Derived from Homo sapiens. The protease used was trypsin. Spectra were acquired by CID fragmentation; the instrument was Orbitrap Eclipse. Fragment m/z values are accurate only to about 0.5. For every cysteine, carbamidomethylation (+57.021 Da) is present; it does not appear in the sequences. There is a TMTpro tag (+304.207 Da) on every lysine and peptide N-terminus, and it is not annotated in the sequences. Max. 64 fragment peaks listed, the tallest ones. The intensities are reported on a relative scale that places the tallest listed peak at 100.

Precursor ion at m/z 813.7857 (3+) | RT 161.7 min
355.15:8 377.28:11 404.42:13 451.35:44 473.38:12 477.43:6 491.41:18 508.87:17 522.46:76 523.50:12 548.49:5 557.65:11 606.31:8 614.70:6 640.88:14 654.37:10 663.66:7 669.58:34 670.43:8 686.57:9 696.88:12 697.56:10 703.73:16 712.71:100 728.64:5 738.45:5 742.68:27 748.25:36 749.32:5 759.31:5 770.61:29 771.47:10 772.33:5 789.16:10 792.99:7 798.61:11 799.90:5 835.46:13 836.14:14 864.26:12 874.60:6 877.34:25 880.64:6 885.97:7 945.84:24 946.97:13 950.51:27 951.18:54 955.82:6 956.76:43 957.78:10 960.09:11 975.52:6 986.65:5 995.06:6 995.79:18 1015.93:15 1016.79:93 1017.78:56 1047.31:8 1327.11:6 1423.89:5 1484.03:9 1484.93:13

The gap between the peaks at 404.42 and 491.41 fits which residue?
With a residue mass of 87.03, serine (S) matches the gap of 86.99.

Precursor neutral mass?
By the relation M = (m/z − 1.00728) × 3, M is 2438.335 Da.

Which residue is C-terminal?
K, lysine.

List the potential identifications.
VSPPLM(ox)APPCIWTFAK (prob. 99%)

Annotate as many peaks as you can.
404.42: b1 | 451.35: y1 | 473.38: b2-H2O or b6²⁺ | 491.41: b2 | 508.87: b7²⁺ | 522.46: y2 | 523.50: y2 iso1 | 548.49: b8-H2O²⁺ | 557.65: b8²⁺ | 606.31: b9²⁺ | 669.58: y3 | 670.43: y3 iso1 | 703.73: y9-H2O²⁺ | 712.71: y9²⁺ | 742.68: b11²⁺ | 748.25: y10²⁺ | 770.61: y4 | 771.47: y4 iso1 | 798.61: b5 | 835.46: b12²⁺ | 877.34: b13-H2O²⁺ | 885.97: b13²⁺ | 956.76: y5 | 957.78: y5 iso1 | 995.06: b15²⁺ | 1016.79: b7 | 1017.78: b7 iso1 | 1423.89: y9 | 1484.03: b11